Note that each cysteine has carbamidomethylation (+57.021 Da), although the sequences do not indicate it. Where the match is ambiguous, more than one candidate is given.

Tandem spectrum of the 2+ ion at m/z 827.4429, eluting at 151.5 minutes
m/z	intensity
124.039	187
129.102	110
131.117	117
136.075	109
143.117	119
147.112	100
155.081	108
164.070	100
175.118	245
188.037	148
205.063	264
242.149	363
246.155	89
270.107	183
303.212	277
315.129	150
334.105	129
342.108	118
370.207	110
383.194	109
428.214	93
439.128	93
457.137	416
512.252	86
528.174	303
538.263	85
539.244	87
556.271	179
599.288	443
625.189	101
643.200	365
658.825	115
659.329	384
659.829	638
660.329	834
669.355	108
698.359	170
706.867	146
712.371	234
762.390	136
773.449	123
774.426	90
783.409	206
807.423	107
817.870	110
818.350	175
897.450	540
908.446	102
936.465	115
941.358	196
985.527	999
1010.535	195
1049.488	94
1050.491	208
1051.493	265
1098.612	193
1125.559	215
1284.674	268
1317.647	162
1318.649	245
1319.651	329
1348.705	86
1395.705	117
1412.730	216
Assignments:
* 175.118 = y1+
* 303.212 = y2+
* 773.449 = y6+
* 985.527 = y8+
* 1098.612 = y9+
* 1284.674 = y11+
* 1412.730 = y12+
* 706.867 = y12++
* 242.149 = b2+
* 370.207 = b3+
* 556.271 = b5+
* 669.355 = b6+
* 1395.705 = y12-NH3+
* 698.359 = y12-NH3++
* 762.390 = y13-NH3++
* 538.263 = b5-H2O+
* 539.244 = b5-NH3+
* 315.129 = internal-QGE
* 428.214 = internal-QGEI
Putative peptide: IQQGEIPDILEDKR
Certainty: 99%
Modified residues: none; Molecular formula: C71H120N20O25; Calculated monoisotopic mass: 1652.8733 Da; Intensity explained: 30%; Residues the ladder does not order: I1-Q2, G4-E5, P7-D8, I9-D12

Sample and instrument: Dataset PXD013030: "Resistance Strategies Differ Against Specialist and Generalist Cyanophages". Sample details: organism: Synechococcus; treatment: cyanophage infection. The proteins had been digested by trypsin. Fragmentation: HCD; instrument: Q Exactive.